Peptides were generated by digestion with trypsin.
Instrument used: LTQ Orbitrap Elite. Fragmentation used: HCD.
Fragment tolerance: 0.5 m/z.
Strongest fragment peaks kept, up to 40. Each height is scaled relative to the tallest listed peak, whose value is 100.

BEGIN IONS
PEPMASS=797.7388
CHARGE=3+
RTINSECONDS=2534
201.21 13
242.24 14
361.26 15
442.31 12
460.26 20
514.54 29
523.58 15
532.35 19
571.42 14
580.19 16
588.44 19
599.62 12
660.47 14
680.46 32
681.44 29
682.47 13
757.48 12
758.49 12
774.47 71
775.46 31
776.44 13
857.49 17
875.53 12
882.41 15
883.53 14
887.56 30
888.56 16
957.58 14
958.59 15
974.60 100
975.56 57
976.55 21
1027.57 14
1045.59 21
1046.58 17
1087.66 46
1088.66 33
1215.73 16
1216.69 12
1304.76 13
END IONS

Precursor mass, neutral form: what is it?
2390.195 Da. Working: subtract the proton mass 1.00728 from the m/z, then multiply by 3.

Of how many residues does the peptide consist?
Residue count: 22.

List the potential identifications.
SGTDVQSTVTSLQISINQEQQK
Assignment confidence: 99%

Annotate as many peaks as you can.
y4 532.35
y5 660.47
y6 774.47
y7 887.56
y8 974.60
y9 1087.66
y10 1215.73
b4 361.26
b5 460.26
b6 588.44
b9 875.53
b13 1304.76
y6-NH3 757.48
b5-H2O 442.31
b6-NH3 571.42
b11-H2O 1045.59
b11-H2O++ 523.58
b9-H2O or b17-H2O++ 857.49
y8-NH3 or y17-H2O++ 957.58
y6 isotope 775.46
y7 isotope 888.56
y8 isotope 975.56
b11-H2O isotope 1046.58
y9 isotope 1088.66
y10 isotope 1216.69

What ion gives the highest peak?
The signal at m/z 974.60 corresponds to y8, namely the last 8 residues (SINQEQQK), charge 1+.

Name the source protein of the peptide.
Outer membrane efflux protein (Ccel_3395, B8I1P8, Ruminiclostridium cellulolyticum), residues 155 to 176.